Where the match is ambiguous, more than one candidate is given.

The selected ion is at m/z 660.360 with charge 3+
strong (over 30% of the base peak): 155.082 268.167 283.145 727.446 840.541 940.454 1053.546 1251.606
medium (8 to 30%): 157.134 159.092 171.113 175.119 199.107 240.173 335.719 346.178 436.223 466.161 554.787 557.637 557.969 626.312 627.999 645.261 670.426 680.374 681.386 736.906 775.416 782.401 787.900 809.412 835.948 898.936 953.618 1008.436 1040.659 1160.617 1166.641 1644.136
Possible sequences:
1) QQQDYYLSILGPANIKK	probable, 90%
Modifications: none; Molecular formula: C90H143N23O27; Bond coverage: 5 of 16; Species: Mus musculus; Observed mass: 1978.058 Da; Residues whose order the peaks leave open: Q1-L7, P12-K17
Interpreted peaks: 268.167 (internal-LGP) | 283.145 (internal-PAN) | 335.719 (y6++) | 645.261 (b5-H2O) | 670.426 (y6) | 727.446 (y7) | 840.541 (y8) | 953.618 (y9) | 1008.436 (b8-H2O) | 1040.659 (y10)

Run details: Species sampled: Mus musculus. The peptides come from proteins digested with trypsin. The instrument was Orbitrap Exploris 480, and the fragmentation method was HCD.